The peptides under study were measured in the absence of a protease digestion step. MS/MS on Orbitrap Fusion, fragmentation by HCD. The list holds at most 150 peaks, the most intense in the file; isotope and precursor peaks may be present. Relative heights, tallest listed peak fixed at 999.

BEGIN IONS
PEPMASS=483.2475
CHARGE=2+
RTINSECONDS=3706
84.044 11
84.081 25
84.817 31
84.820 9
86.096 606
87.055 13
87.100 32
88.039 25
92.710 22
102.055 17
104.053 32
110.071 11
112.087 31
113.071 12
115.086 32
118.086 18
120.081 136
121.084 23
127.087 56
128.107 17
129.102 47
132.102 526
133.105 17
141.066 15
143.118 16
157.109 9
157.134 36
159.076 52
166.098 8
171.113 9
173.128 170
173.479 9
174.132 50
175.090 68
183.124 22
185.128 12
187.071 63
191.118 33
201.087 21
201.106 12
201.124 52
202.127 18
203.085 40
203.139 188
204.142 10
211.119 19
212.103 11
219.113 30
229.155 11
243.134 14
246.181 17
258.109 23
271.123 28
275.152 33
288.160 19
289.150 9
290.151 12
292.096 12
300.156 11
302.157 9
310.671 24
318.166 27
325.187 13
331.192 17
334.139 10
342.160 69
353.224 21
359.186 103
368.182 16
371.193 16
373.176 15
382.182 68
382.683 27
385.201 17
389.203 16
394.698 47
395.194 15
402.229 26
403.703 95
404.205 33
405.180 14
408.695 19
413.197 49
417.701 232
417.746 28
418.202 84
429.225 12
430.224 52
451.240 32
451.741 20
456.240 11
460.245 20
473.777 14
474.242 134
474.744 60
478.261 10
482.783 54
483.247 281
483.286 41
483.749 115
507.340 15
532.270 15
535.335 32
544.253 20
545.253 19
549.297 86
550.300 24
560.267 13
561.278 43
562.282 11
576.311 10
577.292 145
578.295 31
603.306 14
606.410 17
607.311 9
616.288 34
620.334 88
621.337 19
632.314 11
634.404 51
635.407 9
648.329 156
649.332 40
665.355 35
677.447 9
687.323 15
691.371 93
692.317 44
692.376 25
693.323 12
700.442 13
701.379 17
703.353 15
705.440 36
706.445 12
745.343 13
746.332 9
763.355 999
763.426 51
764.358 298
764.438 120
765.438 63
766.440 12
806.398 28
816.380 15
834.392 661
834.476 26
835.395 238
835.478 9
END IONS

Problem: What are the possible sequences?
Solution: {"AMRAFADAL": 0.99}

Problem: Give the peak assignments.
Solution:
m/z 86.096: immonium L/I
m/z 87.100: immonium L/I 13C
m/z 88.039: immonium D
m/z 104.053: immonium M
m/z 112.087: immonium R-NH3
m/z 120.081: immonium F
m/z 121.084: immonium F 13C
m/z 132.102: y1
m/z 133.105: y1 13C
m/z 159.076: internal AD-CO
m/z 175.090: a2
m/z 185.128: y2-H2O
m/z 187.071: internal AD
m/z 191.118: internal AF-CO
m/z 203.085: b2
m/z 203.139: y2
m/z 204.142: y2 13C
m/z 219.113: internal AF
m/z 258.109: internal ADA
m/z 289.150: b5 2+
m/z 290.151: internal AFA
m/z 300.156: y3-H2O
m/z 318.166: y3
m/z 331.192: a3
m/z 334.139: internal FAD
m/z 342.160: b3-NH3
m/z 359.186: b3
m/z 371.193: y4-H2O
m/z 373.176: b7-H2O 2+
m/z 382.182: b7 2+
m/z 382.683: b7 2+ 13C
m/z 389.203: y4
m/z 402.229: a4
m/z 405.180: internal AFAD
m/z 408.695: b8-H2O 2+
m/z 413.197: b4-NH3
m/z 417.701: b8 2+
m/z 418.202: b8 2+ 13C
m/z 430.224: b4
m/z 474.242: parent-H2O 2+
m/z 474.744: parent-H2O 2+ 13C
m/z 483.247: parent 2+
m/z 483.749: parent 2+ 13C
m/z 549.297: a5
m/z 550.300: a5 13C
m/z 560.267: b5-NH3
m/z 577.292: b5
m/z 578.295: b5 13C
m/z 607.311: y6
m/z 620.334: a6
m/z 621.337: a6 13C
m/z 648.329: b6
m/z 649.332: b6 13C
m/z 745.343: b7-H2O
m/z 746.332: b7-NH3
m/z 763.355: b7
m/z 764.358: b7 13C
m/z 806.398: a8
m/z 816.380: b8-H2O
m/z 834.392: b8
m/z 835.395: b8 13C